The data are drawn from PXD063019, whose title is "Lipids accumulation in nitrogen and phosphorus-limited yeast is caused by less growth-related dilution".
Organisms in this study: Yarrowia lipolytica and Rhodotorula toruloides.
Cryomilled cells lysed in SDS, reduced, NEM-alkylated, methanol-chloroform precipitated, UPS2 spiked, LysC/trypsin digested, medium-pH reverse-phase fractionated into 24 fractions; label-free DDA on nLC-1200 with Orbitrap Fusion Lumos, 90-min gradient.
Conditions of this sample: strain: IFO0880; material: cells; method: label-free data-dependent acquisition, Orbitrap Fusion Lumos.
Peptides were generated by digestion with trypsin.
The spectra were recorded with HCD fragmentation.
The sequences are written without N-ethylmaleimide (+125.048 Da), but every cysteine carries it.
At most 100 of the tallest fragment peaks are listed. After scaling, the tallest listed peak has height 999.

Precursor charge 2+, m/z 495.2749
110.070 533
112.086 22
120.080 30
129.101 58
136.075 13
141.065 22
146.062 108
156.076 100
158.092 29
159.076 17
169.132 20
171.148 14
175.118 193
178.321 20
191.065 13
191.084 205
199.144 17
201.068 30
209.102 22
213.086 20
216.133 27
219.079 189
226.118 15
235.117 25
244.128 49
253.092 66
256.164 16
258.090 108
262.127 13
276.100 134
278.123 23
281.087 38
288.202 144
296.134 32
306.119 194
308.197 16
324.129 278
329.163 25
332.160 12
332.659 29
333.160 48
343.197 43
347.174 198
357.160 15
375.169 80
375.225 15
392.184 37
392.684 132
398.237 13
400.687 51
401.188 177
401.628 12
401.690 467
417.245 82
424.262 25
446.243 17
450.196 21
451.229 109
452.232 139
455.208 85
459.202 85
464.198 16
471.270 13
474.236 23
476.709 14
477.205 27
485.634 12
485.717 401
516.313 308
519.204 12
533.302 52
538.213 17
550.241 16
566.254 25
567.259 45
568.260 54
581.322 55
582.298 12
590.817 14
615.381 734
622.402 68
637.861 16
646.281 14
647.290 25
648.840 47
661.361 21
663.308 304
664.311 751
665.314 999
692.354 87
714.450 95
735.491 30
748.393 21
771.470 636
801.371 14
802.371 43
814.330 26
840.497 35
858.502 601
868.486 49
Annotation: {"175.118": "y1", "288.202": "y2", "417.245": "y3", "516.313": "y4", "615.381": "y5", "308.197": "y5²⁺", "714.450": "y6", "771.470": "y7", "858.502": "y8", "219.079": "b2", "276.100": "b3", "375.169": "b4", "474.236": "b5", "158.092": "y1-NH3", "840.497": "y8-H2O", "201.068": "b2-H2O", "258.090": "b3-H2O", "357.160": "b4-H2O", "191.084": "a2", "347.174": "a4", "446.243": "a5", "226.118": "internal-SGV-H2O", "244.128": "internal-SGV", "256.164": "internal-GVV", "343.197": "internal-SGVV", "112.086": "immonium R-NH3"}
Best hit: MSGVVVEIR - 99%
Modified residues: none; Molecular formula: C42H76N12O13S; Theoretical neutral mass: 988.5376 Da; Error: -2.3 ppm; Bonds covered: 8 of 8; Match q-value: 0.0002; Cleavage: one end was not made by the enzyme; Order not shown by the fragments: none